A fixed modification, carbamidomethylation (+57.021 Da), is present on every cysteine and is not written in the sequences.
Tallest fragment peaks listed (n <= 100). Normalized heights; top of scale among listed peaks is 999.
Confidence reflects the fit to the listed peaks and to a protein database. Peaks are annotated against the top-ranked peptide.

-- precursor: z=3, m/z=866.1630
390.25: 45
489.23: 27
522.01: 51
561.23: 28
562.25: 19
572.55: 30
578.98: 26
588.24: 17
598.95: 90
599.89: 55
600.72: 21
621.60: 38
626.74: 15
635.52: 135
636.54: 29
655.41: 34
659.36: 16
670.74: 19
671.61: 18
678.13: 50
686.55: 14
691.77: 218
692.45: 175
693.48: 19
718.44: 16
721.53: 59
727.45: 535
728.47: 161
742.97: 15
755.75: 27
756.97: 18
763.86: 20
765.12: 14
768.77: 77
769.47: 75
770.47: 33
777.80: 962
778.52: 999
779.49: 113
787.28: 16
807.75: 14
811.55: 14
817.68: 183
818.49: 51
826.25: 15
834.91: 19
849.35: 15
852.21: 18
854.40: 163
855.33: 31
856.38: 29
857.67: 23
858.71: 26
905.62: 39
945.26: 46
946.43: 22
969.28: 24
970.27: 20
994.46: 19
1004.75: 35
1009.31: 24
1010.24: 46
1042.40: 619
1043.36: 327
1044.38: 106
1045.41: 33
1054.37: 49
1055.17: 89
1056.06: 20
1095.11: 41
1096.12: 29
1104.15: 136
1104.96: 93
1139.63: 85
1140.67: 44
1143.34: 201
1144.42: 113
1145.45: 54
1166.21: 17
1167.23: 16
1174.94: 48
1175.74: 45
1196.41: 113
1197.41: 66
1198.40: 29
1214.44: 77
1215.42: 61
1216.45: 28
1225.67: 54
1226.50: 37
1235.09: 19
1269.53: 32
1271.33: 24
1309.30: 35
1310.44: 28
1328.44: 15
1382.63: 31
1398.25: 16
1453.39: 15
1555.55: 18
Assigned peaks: b15++ 777.80, y11 1042.40, b14++ 727.45, y11 isotope 1043.36, b13++ 691.77, y12 1143.34, b22++ 1104.15, b12++ 635.52, y13-H2O 1196.41, y12 isotope 1144.42, b23++ 1139.63, y13 1214.44, y13-H2O isotope 1197.41, y13 isotope 1215.42, b21++ 1054.37, b24++ 1174.94, y4 390.25, b12 1269.53, b13 1382.63, b5 561.23, y5 489.23, b19++ 969.28
Peptide call: KFIGDKPDAIIAIATPSAQAVVAATK
Confidence: 0.99
Next best: none
Modifications: none
Molecular formula: C118H198N30O35
Calculated mass: 2595.4636 Da
Mass error: +1.4 ppm
Explained intensity: 49%
Backbone bonds with an ion: 10 of 25
Neutral mass: 2595.467 Da
Order taken from the database: K1-D5, K6-A12, P16-Q19, A20-V21, T25-K26

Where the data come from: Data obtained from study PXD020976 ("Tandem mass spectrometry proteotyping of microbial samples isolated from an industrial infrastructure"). Proteins were proteolysed with trypsin. Data were collected on LTQ Orbitrap. The fragment scans are low resolution (about ±0.5 m/z).